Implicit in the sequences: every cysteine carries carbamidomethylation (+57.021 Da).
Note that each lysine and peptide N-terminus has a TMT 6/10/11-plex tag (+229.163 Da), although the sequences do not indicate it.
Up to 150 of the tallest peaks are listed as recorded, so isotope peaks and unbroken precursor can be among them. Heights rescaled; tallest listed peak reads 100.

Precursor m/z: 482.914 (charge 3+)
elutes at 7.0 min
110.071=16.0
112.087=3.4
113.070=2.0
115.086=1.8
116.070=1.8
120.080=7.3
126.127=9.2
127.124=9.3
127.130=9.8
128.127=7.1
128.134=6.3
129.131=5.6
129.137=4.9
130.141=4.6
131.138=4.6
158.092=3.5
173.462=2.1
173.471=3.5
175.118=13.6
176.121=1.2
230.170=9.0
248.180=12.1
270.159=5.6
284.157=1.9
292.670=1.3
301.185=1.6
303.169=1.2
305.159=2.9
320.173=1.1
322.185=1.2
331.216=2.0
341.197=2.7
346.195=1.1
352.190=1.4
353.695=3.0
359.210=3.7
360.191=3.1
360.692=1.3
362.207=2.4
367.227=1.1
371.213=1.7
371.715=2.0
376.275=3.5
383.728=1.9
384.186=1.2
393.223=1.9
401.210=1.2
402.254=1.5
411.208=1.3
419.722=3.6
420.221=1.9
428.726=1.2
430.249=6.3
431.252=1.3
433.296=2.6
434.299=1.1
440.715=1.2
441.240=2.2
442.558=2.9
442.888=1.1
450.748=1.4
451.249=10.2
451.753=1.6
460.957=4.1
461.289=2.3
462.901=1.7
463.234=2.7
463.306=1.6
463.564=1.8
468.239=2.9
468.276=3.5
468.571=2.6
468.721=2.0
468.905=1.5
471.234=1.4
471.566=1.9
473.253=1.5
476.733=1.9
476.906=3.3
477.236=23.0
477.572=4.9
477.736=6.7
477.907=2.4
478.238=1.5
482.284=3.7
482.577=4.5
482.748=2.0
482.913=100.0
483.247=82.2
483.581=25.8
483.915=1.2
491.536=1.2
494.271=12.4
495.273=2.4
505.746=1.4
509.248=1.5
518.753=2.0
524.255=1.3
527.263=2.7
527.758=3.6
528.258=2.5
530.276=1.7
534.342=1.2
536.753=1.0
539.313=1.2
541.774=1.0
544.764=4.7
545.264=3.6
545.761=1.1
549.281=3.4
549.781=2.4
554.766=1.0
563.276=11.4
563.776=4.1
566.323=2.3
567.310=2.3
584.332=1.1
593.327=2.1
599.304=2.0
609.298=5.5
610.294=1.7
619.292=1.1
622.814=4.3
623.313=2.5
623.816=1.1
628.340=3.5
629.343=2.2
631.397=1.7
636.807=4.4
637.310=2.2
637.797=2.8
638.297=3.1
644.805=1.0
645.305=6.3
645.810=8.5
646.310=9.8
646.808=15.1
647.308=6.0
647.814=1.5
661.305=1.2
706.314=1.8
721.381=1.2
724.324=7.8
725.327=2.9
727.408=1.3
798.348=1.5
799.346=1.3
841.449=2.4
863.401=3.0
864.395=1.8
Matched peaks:
175.118,y1 +R
322.185,y2 +F
393.223,y3 +A
494.271,y4 +T
609.298,y5 +D
724.324,y6 +D
440.715,y7 2+ +R
509.248,y8 2+ +H
544.764,y9 2+ +A
359.210,b1 +E
430.249,b2 +A
567.310,b3 +H
284.157,b3 2+
362.207,b4 2+ +R
419.722,b5 2+ +D
477.236,b6 2+ +D
527.758,b7 2+ +T
563.276,b8 2+ +A
636.807,b9 2+ +F
158.092,y1-NH3
305.159,y2-NH3
706.314,y6-H2O
863.401,y7-NH3
353.695,b4-NH3 2+
411.208,b5-NH3 2+
468.721,b6-NH3 2+
518.753,b7-H2O 2+
554.766,b8-NH3 2+
331.216,a1
402.254,a2
539.313,a3
476.906,prec-H2O 3+
482.913,prec 3+
110.071,imm(H)
112.087,imm(R-NH3)
120.080,imm(F)
230.170,cleaved tag
126.127,reporter
127.124,reporter
127.130,reporter
128.127,reporter
128.134,reporter
129.131,reporter
129.137,reporter
130.141,reporter
131.138,reporter
176.121,y1 isotope
420.221,b5 2+ isotope
431.252,b2 isotope
477.736,b6 2+ isotope
478.238,b6 2+ 2nd isotope
483.247,prec 3+ isotope
483.581,prec 3+ 2nd isotope
483.915,prec 3+ 3rd isotope
495.273,y4 isotope
528.258,b7 2+ isotope
545.264,y9 2+ isotope
545.761,y9 2+ 2nd isotope
563.776,b8 2+ isotope
637.310,b9 2+ isotope
725.327,y6 isotope
Match: EAHRDDTAFR (very strong)
Modifications: only the fixed ones
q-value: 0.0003
Taxon: Chaetomium thermophilum
Measured neutral mass: 1445.720 Da

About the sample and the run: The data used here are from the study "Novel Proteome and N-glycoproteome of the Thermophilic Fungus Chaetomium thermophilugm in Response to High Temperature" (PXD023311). The biological source of the sample is Thermochaetoides thermophila. Sample conditions: strain: CGMCC 3.17990; material: mycelium; medium: CCM medium; time: 3 days growth; temperature: 30, 50 and 55 °C mixed in one TMT set; fraction: 1. Digestion protease: trypsin. Note that the data were acquired on Q Exactive Plus with HCD fragmentation.